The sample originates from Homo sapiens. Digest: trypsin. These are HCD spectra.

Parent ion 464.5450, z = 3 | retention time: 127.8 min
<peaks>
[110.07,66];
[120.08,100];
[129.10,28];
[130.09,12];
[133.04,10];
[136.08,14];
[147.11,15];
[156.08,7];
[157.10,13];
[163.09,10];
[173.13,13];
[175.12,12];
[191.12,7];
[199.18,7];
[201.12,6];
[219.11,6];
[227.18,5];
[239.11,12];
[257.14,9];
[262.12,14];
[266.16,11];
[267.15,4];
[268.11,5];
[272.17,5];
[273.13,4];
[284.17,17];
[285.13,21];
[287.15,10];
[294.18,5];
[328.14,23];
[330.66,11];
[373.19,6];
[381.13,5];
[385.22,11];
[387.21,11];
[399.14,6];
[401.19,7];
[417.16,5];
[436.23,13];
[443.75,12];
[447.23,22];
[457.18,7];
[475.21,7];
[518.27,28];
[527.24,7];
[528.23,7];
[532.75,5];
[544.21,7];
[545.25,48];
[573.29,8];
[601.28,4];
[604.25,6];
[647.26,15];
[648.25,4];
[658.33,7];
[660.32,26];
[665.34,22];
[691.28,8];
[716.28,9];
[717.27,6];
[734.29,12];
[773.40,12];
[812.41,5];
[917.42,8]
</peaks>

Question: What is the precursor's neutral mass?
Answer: That works out to 1390.613 Da: (m/z − 1.00728) × 3.

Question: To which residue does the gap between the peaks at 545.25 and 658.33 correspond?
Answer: Gap: 113.08 | Match: leucine or isoleucine (L/I) | Residue mass: 113.08

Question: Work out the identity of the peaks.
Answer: 110.07 = immonium H; 120.08 = immonium F; 129.10 = y1-H2O; 130.09 = y1-NH3; 133.04 = immonium C(cam); 147.11 = y1; 163.09 = a1; 173.13 = internal SL-CO; 201.12 = internal SL; 239.11 = internal TH; 257.14 = internal HF-CO; 266.16 = y2-H2O; 267.15 = y2-NH3; 273.13 = y4^2+; 284.17 = y2; 285.13 = internal HF; 328.14 = b2; 373.19 = y6^2+; 381.13 = internal C(cam)TH-H2O; 385.22 = y3; 399.14 = internal C(cam)TH; 401.19 = y10^3+; 457.18 = internal HFGD; 475.21 = b3; 527.24 = y4-H2O; 528.23 = y4-NH3; 532.75 = y9^2+; 545.25 = y4; 601.28 = y10^2+; 647.26 = b5; 658.33 = y5; 716.28 = b6-H2O; 734.29 = b6; 917.42 = y8

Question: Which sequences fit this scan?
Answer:
1. (carb)-FHFGDSLC(cam)THK | high